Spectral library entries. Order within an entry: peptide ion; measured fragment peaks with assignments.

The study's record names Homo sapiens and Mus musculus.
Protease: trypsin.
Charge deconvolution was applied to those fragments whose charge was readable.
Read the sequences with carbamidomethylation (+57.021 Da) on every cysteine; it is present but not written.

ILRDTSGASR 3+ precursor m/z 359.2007
101.071	1	?
102.055	2	?
110.072	3	?
111.081	2	?
113.071	1	?
120.081	2	?
125.071	7	?
127.051	1	?
127.087	2	?
129.102	10	?
130.086	1	?
136.076	1	?
139.076	4	?
141.066	2	?
142.939	1	?
143.082	100	?
147.113	2	?
155.070	2	?
157.097	2	?
169.047	20	?
171.077	1	?
175.119	5	y1
183.063	5	?
185.043	3	?
185.079	3	?
185.092	2	?
195.062	3	?
197.079	2	?
199.058	6	?
199.095	3	?
199.180	2	a2
211.057	2	?
213.073	11	?
213.109	1	?
229.104	1	?
262.151	3	y2
286.182	2	?
288.203	4	?
303.038	1	?
313.090	1	?
333.188	2	y3
341.093	2	?
357.201	2	?
361.186	1	?
390.209	8	y4
417.247	2	?
444.198	2	?
445.124	2	?
477.243	2	y5
514.298	2	?
518.303	1	?
586.291	3	?
599.351	1	b5
604.304	4	?
716.413	3	?
849.416	7	y8
944.490	4	y9-18
962.502	35	y9
996.464	1	?
1014.477	3	?
1332.072	2	?
1334.659	3	?
How sure: secure